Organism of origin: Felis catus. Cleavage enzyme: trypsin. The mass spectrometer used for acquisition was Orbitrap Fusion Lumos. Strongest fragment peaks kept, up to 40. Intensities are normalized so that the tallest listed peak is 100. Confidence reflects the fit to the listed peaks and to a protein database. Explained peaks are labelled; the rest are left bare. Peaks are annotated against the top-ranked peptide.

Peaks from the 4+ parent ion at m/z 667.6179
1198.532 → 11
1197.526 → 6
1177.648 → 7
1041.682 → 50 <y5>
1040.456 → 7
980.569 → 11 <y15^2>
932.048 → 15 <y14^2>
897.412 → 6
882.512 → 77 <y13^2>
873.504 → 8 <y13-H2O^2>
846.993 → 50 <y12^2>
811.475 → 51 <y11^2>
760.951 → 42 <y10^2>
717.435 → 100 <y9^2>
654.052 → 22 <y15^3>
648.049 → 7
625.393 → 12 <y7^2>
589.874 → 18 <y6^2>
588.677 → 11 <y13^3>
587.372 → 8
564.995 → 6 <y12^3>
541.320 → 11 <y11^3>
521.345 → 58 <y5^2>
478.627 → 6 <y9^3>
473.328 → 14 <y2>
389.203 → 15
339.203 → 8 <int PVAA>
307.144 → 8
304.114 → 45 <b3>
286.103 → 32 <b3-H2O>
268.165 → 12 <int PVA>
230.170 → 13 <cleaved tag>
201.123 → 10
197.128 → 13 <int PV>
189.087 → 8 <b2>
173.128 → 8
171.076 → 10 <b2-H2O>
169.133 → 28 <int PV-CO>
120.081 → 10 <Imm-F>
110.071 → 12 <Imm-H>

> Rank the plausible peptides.
1. TSDIFGSPVAATSPSAHPNK[TMT6plex]PK[TMT6plex], 0.99

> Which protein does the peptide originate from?
Jupiter microtubule associated homolog 2 (JPT2, A0ABI7WC84), residues 91 to 112.

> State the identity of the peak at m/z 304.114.
That's b3 at m/z 304.114, in other words the first 3 residues (TSD), charge 1+.